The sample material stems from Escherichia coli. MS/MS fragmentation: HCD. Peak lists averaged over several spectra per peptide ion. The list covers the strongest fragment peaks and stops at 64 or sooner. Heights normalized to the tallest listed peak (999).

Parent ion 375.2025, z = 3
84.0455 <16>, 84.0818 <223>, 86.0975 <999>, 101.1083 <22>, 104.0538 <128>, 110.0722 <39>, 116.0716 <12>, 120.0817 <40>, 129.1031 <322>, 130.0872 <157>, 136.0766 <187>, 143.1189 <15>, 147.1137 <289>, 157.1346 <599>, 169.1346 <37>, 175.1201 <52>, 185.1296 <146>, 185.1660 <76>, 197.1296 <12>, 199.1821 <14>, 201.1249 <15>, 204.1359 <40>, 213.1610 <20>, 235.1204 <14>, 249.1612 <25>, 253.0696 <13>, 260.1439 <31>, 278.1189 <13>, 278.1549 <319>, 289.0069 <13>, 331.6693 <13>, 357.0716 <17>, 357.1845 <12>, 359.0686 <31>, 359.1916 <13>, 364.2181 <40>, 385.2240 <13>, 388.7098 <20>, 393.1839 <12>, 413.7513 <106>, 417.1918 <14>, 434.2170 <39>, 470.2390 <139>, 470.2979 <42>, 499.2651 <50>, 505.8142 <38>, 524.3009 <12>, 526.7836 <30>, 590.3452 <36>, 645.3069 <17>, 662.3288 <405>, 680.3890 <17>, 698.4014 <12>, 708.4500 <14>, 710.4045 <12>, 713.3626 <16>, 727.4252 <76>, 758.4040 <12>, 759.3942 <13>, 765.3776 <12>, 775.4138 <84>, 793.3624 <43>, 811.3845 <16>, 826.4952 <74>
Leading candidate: ALYNRIDMK
Assignment confidence: very strong
Modifications: none
Monoisotopic mass: 1122.5856 Da
Intensity explained: 70%
Backbone bonds with an ion: 6 of 8
Marked peaks: immonium K-17 84.0818, immonium L/I 86.0975, immonium K 101.1083, immonium M 104.0538, y(1)-18 129.1031, y(1)-17 130.0872, immonium Y 136.0766, y(1) 147.1137, a(2) 157.1346, b(2) 185.1296, y(2)-18 260.1439, internal YN 278.1189, y(2) 278.1549, internal RID 385.2240, y(6)^2 388.7098, y(3) 393.1839, internal YNR 434.2170, y(7)^2 470.2390, internal NRID 499.2651, y(8)^2 526.7836, y(6)-18 758.4040